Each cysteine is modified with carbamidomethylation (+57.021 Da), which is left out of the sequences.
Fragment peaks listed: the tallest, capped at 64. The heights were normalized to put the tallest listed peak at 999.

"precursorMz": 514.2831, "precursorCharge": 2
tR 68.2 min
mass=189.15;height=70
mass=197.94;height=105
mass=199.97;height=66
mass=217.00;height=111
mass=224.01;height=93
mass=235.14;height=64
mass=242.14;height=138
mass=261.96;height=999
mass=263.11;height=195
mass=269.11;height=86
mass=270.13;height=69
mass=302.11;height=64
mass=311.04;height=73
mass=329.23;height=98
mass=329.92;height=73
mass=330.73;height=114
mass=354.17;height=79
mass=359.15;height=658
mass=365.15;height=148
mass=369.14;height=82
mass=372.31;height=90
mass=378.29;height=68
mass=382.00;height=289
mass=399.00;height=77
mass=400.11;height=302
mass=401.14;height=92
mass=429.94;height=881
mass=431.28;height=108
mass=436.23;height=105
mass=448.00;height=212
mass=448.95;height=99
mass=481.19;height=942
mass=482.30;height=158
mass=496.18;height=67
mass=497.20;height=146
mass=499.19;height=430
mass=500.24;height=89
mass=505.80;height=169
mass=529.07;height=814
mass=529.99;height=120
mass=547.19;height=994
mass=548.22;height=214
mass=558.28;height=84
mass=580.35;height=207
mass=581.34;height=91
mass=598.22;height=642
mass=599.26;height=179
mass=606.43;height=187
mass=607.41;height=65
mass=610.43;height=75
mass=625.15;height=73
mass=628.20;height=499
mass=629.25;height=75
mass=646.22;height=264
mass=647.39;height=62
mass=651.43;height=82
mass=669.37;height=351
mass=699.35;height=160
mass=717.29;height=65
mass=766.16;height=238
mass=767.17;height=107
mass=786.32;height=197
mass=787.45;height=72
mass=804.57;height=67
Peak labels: 261.96 = y2+ +SR | 359.15 = y3+ +D[Dehydrated] | 429.94 = y4+ +A | 529.07 = y5+ +V | 628.20 = y6+ +V | 699.35 = y7+ +A | 786.32 = y8+ +S | 242.14 = b3+ +GAL | 329.23 = b4+ +S | 400.11 = b5+ +A | 499.19 = b6+ +V | 598.22 = b7+ +V | 669.37 = b8+ +A | 766.16 = b9+ +D[Dehydrated] | 224.01 = b3-H2O+ | 311.04 = b4-H2O+ | 382.00 = b5-H2O+ | 481.19 = b6-H2O+ | 580.35 = b7-H2O+ | 401.14 = b5+ isotope | 482.30 = b6-H2O+ isotope | 500.24 = b6+ isotope | 529.99 = y5+ isotope | 581.34 = b7-H2O+ isotope | 599.26 = b7+ isotope | 629.25 = y6+ isotope | 767.17 = b9+ isotope | 787.45 = y8+ isotope
Sequence: GALSAVVAD[Dehydrated]SR
Reliability: 0.85
Monoisotopic mass: 1026.5458 Da; Precursor error: +5.7 ppm; Bond coverage: 7 of 10; Protein: Large ribosomal subunit protein uL10 (rplJ, P0A7J5); Residues: 21-31

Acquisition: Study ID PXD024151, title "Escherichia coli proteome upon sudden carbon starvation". Sample: Escherichia coli. Experimental condition: material: cells. The peptides come from proteins digested with trypsin. These are CID spectra acquired on LTQ Orbitrap Elite. Expect fragment mass errors of up to 0.5 m/z.